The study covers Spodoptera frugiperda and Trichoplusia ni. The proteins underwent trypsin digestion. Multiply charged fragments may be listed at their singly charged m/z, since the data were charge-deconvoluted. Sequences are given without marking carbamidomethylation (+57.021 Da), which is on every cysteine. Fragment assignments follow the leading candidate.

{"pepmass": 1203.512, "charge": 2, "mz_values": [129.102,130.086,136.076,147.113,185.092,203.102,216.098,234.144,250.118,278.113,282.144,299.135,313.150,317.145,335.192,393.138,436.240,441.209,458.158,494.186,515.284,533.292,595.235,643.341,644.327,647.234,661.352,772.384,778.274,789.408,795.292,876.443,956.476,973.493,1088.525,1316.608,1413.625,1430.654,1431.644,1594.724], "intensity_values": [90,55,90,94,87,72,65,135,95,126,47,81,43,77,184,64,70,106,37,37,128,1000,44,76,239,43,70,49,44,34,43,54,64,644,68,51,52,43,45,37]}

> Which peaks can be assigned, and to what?
147.113 y1, 234.144 y2, 335.192 y3, 436.240 y4, 533.292 y5, 661.352 y6, 789.408 y7, 876.443 y8, 973.493 y9, 1088.525 y10, 1316.608 y12, 1430.654 y13, 203.102 b2, 317.145 b3, 595.235 b5, 129.102 y1-H2O, 130.086 y1-NH3, 515.284 y5-H2O, 643.341 y6-H2O, 644.327 y6-NH3, 772.384 y7-NH3, 956.476 y9-NH3, 1413.625 y13-NH3, 185.092 b2-H2O, 299.135 b3-H2O, 795.292 b7-H2O, 216.098 internal-TN, 250.118 internal-NY-CO, 278.113 internal-NY, 313.150 internal-PSQ, 393.138 internal-NYD, 441.209 internal-PSQQ, 494.186 internal-TNYD, 136.076 Imm-Y

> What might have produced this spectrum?
TTNYDSMYNNNDPSQQPTTSK
Certainty: confident